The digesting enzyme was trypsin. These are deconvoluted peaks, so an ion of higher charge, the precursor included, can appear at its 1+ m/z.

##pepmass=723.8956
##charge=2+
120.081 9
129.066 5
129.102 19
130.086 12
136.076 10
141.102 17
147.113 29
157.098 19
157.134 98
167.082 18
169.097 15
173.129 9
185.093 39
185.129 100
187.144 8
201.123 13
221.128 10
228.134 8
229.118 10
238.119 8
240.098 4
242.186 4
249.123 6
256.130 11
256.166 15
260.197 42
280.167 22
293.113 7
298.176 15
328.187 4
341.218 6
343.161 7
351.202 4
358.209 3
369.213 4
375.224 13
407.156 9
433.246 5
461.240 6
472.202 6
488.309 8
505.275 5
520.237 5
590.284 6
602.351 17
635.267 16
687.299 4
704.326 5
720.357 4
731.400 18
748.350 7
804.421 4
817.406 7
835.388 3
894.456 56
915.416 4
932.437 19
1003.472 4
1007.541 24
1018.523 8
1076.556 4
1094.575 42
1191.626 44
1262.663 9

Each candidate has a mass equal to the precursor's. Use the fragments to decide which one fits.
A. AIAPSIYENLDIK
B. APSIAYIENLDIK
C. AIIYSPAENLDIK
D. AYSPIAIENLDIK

Answer: A

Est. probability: 99%
Assigned peaks:
mz,ion
129.102,y1-H2O
130.086,y1-NH3
136.076,imm(Y)
141.102,internal AP-CO
147.113,y1
157.098,internal PS-CO
157.134,a2
167.082,internal PS-H2O
169.097,internal AP
173.129,internal SI-CO
185.093,internal PS
185.129,b2
201.123,internal SI
228.134,internal NL
229.118,internal LD
238.119,internal APS-H2O
242.186,y2-H2O
256.130,internal APS
256.166,b3
260.197,y2
280.167,internal PSI-H2O
293.113,internal YE
298.176,internal PSI
343.161,internal NLD
369.213,internal IAPS
375.224,y3
407.156,internal YEN
461.240,internal PSIY
472.202,internal ENLD
488.309,y4
520.237,internal IYEN
590.284,internal PSIYE
602.351,y5
704.326,internal PSIYEN
731.400,y6
894.456,y7
1007.541,y8
1076.556,y9-H2O
1094.575,y9
1191.626,y10
1262.663,y11